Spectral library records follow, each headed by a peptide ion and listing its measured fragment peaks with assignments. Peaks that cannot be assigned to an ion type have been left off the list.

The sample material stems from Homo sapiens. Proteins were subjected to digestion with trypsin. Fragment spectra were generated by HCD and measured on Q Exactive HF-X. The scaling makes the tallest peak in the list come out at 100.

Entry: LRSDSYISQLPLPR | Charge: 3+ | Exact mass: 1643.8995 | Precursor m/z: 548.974
127.0871  3 b2-NH3++
136.0755  28 imm Y
173.1284  4 int IS-CO
175.1186  13 y1
183.1485  6 int LP-CO
201.1230  4 int IS
211.1440  5 int LP
216.0977  15 int SQ
241.6572  13 y4++
255.1445  12 y2-NH3
272.1711  12 y2
385.2545  3 y3
418.2184  3 b7++
461.7356  3 b8++
472.2466  4 b4
482.3080  100 y4
559.2827  8 b5
595.3936  14 y5
704.3401  4 b6-H2O
706.4207  9 y6-NH3
722.3430  39 b6
807.4333  6 a7
810.4807  18 y7
835.4294  14 b7
904.4494  6 b8-H2O
922.4619  5 b8
1022.5195  4 a9
1050.5197  17 b9
Conf.: 99%